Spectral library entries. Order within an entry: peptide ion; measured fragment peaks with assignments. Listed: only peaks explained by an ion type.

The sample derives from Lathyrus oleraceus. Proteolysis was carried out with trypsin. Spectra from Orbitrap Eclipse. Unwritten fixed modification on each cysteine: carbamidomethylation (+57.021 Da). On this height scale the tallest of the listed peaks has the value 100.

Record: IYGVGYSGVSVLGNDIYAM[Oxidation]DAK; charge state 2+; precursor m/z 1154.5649
```
136.075 (35) (Imm-Y)
218.149 (21) (y2)
221.092 (13) (internal YG)
249.159 (52) (a2)
277.154 (39) (b2)
333.176 (18) (y3)
334.176 (100) (b3)
377.182 (21) (internal YGVG)
480.212 (32) (y4)
487.251 (27) (y5-CH4SO)
551.250 (54) (y5)
650.315 (37) (y6-CH4SO)
714.313 (54) (y6)
763.398 (19) (y7-CH4SO)
827.396 (24) (y7)
878.429 (15) (y8-CH4SO)
942.431 (13) (y8)
1049.488 (52) (y10-CH4SO)
1056.469 (14) (y9)
1113.486 (69) (y10)
1162.571 (41) (y11-CH4SO)
1226.570 (53) (y11)
1227.572 (55) (y11+i)
1325.638 (13) (y12)
1326.635 (20) (y12+i)
1348.671 (39) (y13-CH4SO)
1349.674 (48) (b14-NH3)
1412.668 (47) (y13)
1413.672 (63) (y13+i)
```
Estimated probability: 99%

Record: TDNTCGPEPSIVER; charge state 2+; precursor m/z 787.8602
```
175.119 (8) (y1)
189.087 (3) (a2)
198.087 (3) (internal NT-H2O)
216.098 (6) (internal NT)
217.082 (8) (b2)
227.102 (3) (internal PE)
262.085 (3) (internal TC)
304.161 (7) (y2)
313.114 (4) (b3-H2O)
331.124 (9) (b3)
403.230 (12) (y3)
414.162 (10) (b4-H2O)
432.173 (14) (b4)
444.156 (3) (internal CGPE)
463.751 (3) (y8^2)
516.314 (3) (y4)
572.277 (4) (y10^2)
574.193 (4) (b5-H2O)
592.203 (3) (b5)
603.346 (3) (y5)
631.214 (3) (b6-H2O)
632.197 (4) (b6-NH3)
670.816 (3) (y12-H2O^2)
671.310 (3) (y12-NH3^2)
700.399 (66) (y6)
778.854 (3) (parent-H2O^2)
811.430 (3) (y7-H2O)
829.442 (5) (y7)
858.292 (3) (b8-NH3)
926.493 (59) (y8)
965.500 (3) (y9-H2O)
983.515 (100) (y9)
1126.517 (3) (y10-NH3)
1143.545 (51) (y10)
1244.594 (14) (y11)
```
Estimated probability: 99%